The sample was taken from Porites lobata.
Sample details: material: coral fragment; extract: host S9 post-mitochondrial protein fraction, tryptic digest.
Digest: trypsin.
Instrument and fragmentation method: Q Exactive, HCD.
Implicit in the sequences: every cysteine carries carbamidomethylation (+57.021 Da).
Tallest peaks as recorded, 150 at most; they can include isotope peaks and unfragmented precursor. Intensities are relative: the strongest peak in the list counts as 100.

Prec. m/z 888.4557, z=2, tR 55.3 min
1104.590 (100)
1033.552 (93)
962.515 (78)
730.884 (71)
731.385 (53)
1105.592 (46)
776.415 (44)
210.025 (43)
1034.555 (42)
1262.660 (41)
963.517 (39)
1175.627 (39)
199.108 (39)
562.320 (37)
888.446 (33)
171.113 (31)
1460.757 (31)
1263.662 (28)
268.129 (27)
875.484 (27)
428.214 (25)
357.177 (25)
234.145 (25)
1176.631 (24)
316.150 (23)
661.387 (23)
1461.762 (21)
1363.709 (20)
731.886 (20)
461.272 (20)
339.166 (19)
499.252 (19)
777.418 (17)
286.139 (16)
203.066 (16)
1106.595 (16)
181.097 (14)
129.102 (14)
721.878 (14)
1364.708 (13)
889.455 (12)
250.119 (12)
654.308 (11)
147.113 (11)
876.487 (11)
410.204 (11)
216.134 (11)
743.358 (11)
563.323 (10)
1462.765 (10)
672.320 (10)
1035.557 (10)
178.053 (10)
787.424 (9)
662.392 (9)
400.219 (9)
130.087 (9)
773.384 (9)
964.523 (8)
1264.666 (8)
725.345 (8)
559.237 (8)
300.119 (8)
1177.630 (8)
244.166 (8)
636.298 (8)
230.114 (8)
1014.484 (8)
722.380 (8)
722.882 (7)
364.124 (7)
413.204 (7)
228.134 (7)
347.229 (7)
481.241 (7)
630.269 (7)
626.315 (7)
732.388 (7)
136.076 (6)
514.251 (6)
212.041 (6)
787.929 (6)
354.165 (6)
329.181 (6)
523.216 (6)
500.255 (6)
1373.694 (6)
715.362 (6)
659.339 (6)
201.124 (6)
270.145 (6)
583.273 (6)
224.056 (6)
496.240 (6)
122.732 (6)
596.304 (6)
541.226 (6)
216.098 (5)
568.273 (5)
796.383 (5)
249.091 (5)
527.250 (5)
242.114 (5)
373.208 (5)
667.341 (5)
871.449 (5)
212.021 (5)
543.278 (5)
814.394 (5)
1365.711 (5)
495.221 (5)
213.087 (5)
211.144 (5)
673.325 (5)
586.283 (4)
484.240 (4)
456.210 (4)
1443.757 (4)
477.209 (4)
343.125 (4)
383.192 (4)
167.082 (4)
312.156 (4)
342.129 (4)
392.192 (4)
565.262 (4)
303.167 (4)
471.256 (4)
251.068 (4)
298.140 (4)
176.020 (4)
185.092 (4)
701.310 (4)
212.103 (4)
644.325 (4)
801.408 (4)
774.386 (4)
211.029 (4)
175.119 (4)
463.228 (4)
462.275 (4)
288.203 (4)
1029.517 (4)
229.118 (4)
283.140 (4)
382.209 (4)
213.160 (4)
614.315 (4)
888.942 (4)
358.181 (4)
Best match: SDLPTSAAASVDVTNLSK, 0.99
Share of listed intensity explained: 77%; Backbone bonds with an ion: 16 of 17; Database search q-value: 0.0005; Taxon: Porites lobata; Stretches of unproven order: S1-D2
What each peak is: y(1) = 147.113, y(2) = 234.145, y(3) = 347.229, y(4) = 461.272, y(5) = 562.320, y(6) = 661.387, y(7) = 776.415, y(8) = 875.484, y(9) = 962.515, y(10) = 1033.552, y(11) = 1104.590, y(12) = 1175.627, y(13) = 1262.660, y(14) = 1363.709, y(15) = 1460.757, y(15)(2+) = 730.884, y(16)(2+) = 787.424, b(2) = 203.066, b(3) = 316.150, b(4) = 413.204, b(5) = 514.251, b(7) = 672.320, b(8) = 743.358, b(9) = 814.394, y(1)-18 = 129.102, y(1)-17 = 130.087, y(2)-18 = 216.134, y(15)-18(2+) = 721.878, b(3)-18 = 298.140, b(5)-18 = 496.240, b(6)-18 = 583.273, b(7)-18 = 654.308, b(8)-18 = 725.345, b(9)-18 = 796.383, a(7) = 644.325, a(8) = 715.362, int. PT-28 = 171.113, int. PT-18 = 181.097, int. PT = 199.108, int. VT = 201.124, int. LP = 211.144, int. SAA-18 = 212.103, int. TN = 216.098, int. NL = 228.134, int. DL = 229.118, int. SAA = 230.114, int. PTS-18 = 268.129, int. PTS = 286.139, int. TNL = 329.181, int. PTSA = 357.177, int. PTSAA = 428.214, int. PTSAAA = 499.252, int. PTSA isotope = 358.181, y(4) isotope = 462.275, int. PTSAAA isotope = 500.255, y(5) isotope = 563.323, y(6) isotope = 662.392, b(7) isotope = 673.325, y(15)-18(2+) isotope = 722.380, y(15)-18(2+) 2nd isotope = 722.882, y(15)(2+) isotope = 731.385, y(15)(2+) 2nd isotope = 731.886, y(15)(2+) 3rd isotope = 732.388, y(7) isotope = 777.418, y(16)(2+) isotope = 787.929, y(8) isotope = 876.487, y(9) isotope = 963.517, y(9) 2nd isotope = 964.523, y(10) isotope = 1034.555, y(10) 2nd isotope = 1035.557, y(11) isotope = 1105.592, y(11) 2nd isotope = 1106.595, y(12) isotope = 1176.631, y(12) 2nd isotope = 1177.630, y(13) isotope = 1263.662, y(13) 2nd isotope = 1264.666, y(14) isotope = 1364.708, y(14) 2nd isotope = 1365.711, y(15) isotope = 1461.762, y(15) 2nd isotope = 1462.765